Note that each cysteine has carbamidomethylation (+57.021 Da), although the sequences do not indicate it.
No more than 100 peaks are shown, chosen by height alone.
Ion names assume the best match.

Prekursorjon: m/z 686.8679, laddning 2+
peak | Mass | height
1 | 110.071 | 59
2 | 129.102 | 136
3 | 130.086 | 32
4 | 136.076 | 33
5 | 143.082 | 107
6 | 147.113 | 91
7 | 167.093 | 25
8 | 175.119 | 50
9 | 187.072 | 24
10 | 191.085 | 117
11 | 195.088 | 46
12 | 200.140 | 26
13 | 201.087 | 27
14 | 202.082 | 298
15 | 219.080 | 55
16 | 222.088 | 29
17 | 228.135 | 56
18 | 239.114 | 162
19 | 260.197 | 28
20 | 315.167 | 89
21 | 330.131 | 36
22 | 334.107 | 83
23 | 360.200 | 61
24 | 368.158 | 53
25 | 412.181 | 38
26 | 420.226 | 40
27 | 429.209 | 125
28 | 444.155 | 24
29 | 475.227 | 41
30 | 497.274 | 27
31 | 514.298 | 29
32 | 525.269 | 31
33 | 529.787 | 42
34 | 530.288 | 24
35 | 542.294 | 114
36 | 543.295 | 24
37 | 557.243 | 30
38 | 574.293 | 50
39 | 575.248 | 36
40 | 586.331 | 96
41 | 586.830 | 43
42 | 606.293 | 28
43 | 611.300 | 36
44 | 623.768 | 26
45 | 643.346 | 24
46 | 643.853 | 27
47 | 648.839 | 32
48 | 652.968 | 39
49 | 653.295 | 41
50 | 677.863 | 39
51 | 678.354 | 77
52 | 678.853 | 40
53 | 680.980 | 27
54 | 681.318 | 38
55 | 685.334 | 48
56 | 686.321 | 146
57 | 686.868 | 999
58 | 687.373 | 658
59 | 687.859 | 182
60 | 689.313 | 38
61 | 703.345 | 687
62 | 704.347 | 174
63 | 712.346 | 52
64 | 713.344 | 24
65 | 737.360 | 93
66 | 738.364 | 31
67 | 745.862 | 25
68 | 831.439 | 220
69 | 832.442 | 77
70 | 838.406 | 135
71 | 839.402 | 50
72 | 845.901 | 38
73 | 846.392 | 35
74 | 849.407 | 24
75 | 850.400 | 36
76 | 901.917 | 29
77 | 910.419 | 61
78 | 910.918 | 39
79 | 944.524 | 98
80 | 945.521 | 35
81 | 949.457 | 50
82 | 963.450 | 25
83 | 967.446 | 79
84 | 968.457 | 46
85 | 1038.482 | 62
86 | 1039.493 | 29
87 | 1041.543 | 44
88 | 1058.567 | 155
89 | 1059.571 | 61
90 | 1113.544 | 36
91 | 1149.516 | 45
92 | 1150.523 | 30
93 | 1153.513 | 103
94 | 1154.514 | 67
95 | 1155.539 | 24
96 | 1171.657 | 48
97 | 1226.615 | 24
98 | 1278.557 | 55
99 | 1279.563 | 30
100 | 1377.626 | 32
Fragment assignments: y1 +K = 147.11, y2 +L = 260.20, y3 +C = 420.23, y5 +GE = 606.29, y6 +P = 703.35, y7 +K = 831.44, y8 +L = 944.52, y9 +N = 1058.57, y9^2 = 529.79, y10 +L = 1171.66, y10^2 = 586.33, y11^2 +N = 643.35, b2 +SN = 202.08, b3 +L = 315.17, b4 +N = 429.21, b5 +L = 542.29, b10 = 1113.54, b11 +L = 1226.62, y1-18 = 129.10, y1-17 = 130.09, y9-17 = 1041.54, b4-17 = 412.18, b5-17 = 525.27, a5 = 514.30, p-18^2 = 677.86, p-17^2 = 678.35, p^2 = 686.87, internal GE = 187.07, internal NL-28 = 200.14, internal NL = 228.14, internal PGEC = 444.16, internal PGECL = 557.24, y9^2 13C = 530.29, b5 13C = 543.30, y10^2 13C = 586.83, y11^2 13C = 643.85, p-17^2 13C = 678.85, p^2 13C = 687.37, y6 13C = 704.35, y7 13C = 832.44, y8 13C = 945.52, y9 13C = 1059.57
Interpretation: SNLNLKPGECLK
Certainty: 99%
Next best: none
Calculated monoisotopic mass: 1371.7180 Da
Precursor mass error: +2.3 ppm
Intensity explained: 62%
Bond coverage: 10 of 11
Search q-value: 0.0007
Cleavage: one end was not made by the enzyme
Order not fixed by the main ion series: G8-E9

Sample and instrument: The sample was prepared from Mus musculus. The sample: material: primary myoblasts; genotype: floxed control (Tnf flox); time: 2 days differentiation; extract: nuclear protein fraction. Cleaved with trypsin. The spectra come from Orbitrap Exploris 480, and fragmentation was by HCD.